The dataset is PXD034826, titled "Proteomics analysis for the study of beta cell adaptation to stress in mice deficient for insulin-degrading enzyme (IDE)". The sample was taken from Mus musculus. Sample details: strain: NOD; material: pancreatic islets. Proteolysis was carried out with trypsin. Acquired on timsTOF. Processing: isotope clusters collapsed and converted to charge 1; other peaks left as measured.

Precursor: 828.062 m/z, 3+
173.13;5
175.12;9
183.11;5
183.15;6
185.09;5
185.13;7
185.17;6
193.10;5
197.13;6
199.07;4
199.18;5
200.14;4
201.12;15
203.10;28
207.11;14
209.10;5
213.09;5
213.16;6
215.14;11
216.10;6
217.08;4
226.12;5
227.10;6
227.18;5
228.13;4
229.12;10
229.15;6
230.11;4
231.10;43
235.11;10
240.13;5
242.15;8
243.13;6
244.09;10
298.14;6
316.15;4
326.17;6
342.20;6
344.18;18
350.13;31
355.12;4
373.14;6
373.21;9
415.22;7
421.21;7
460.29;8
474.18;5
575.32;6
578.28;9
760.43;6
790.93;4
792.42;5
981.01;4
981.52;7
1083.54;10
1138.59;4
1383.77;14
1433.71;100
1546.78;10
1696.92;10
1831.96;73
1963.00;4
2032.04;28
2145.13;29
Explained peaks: 175.12 (y1 +R) | 460.29 (y4 +TIA) | 575.32 (y5 +D) | 760.43 (y6 +K(+57.02)) | 1433.71 (y12) | 1546.78 (y13 +L) | 235.11 (b2 +YA) | 350.13 (b3 +D) | 207.11 (a2) | 326.17 (internal LTE-H2O) | 344.18 (internal LTE) | 355.12 (internal EDQ-H2O) | 373.14 (internal EDQ)
Candidate sequences: {"YADLTEDQLPSC(+57.02)ESLK(+57.02)DTIAR": 0.40, "something unlisted": 0.60}
Precursor neutral mass: 2481.164 Da